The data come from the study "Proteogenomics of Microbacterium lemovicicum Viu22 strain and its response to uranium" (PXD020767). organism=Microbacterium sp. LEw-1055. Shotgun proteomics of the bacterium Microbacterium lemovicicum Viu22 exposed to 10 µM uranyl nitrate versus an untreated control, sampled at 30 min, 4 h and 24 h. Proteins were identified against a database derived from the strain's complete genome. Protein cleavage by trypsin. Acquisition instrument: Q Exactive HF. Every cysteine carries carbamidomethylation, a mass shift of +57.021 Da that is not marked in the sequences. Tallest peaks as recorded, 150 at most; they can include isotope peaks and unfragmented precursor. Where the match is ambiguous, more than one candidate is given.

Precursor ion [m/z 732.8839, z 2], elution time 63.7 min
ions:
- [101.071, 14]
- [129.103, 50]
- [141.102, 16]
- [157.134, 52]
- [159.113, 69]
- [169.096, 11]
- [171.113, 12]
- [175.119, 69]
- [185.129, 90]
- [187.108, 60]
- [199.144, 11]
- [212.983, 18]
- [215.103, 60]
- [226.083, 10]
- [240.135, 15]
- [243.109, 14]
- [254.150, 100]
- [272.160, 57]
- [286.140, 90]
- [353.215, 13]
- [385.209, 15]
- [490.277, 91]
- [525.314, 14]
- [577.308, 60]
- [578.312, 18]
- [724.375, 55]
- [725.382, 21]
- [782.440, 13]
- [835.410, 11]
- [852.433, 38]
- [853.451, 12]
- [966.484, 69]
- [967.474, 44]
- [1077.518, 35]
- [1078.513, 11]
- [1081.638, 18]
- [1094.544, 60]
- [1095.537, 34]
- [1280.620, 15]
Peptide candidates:
1) LASVQNQFSPAFR: 99%
Precursor error: +0.8 ppm
Cleavages seen: 9 of 12
Order not fixed by the main ion series: L1-A2, P10-F12
Peak assignments:
mz,ion
101.071,imm. Q
141.102,internal PA-CO
157.134,a2
159.113,internal SV-CO
169.096,internal PA
175.119,y1
185.129,b2
187.108,internal SV
243.109,internal QN
254.150,b3-H2O
272.160,b3
353.215,b4-H2O
490.277,y4
577.308,y5
578.312,y5 M+1
724.375,y6
725.382,y6 M+1
835.410,y7-NH3
852.433,y7
966.484,y8
1077.518,y9-NH3
1078.513,y9-NH3 M+1
1094.544,y9
1280.620,y11
Apparently also in the isolation window: DVAVVTVGSIHAGLK/2 at m/z 733.42, with b2 215.103, b3 286.140, b4 385.209, y5 525.314, y11 1081.638